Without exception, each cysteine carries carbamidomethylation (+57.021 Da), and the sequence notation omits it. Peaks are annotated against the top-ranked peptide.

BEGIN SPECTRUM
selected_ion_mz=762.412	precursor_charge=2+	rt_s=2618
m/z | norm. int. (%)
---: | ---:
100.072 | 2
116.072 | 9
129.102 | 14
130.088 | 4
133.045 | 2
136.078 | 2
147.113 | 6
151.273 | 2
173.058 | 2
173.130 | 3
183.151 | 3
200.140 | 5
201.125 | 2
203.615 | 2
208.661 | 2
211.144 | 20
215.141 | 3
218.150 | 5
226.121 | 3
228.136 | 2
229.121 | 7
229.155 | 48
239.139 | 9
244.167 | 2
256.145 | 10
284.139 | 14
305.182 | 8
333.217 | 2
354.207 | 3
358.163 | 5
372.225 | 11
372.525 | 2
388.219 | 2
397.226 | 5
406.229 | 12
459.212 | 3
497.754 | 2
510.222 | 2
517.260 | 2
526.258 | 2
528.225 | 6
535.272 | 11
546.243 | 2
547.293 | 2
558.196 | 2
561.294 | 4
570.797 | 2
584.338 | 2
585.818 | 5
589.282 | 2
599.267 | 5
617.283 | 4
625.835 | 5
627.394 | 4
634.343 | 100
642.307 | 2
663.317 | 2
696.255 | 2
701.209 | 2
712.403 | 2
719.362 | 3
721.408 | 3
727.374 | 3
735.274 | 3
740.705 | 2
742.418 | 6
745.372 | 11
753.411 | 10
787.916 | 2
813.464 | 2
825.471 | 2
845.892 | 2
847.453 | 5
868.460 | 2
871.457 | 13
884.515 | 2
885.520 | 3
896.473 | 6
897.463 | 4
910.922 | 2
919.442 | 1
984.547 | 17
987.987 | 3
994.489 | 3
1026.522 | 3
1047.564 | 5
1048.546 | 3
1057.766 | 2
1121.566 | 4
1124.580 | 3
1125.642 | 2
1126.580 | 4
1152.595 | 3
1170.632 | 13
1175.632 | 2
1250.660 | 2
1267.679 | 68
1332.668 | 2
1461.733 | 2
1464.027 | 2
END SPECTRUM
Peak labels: 147.113 = y1, 372.225 = y3, 627.394 = y5, 742.418 = y6, 871.457 = y7, 984.547 = y8, 1170.632 = y9, 585.818 = y9^2+, 1267.679 = y10, 634.343 = y10^2+, 354.207 = b3, 1152.595 = b9, 129.102 = y1-H2O, 130.088 = y1-NH3, 1250.660 = y10-NH3, 625.835 = y10-NH3^2+, 239.139 = b2-H2O, 116.072 = a1, 229.155 = a2, 753.411 = prec-H2O^2+, 183.151 = internal IP-CO, 211.144 = internal IP, 256.145 = internal PW-CO, 284.139 = internal PW, 358.163 = internal LED, 397.226 = internal IPW
Plausible peptides: {"[Acetyl]-TIPWLEDRVPQK": 0.99}
Mods: acetylation on the N-terminus
Chemical formula: C70H110N18O20
Cleavages seen: 8 of 11
Order taken from the database: T1-I2, R8-V9, P10-Q11

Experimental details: Biological source: Homo sapiens. The digestion used trypsin. The technique used to fragment the peptides was HCD.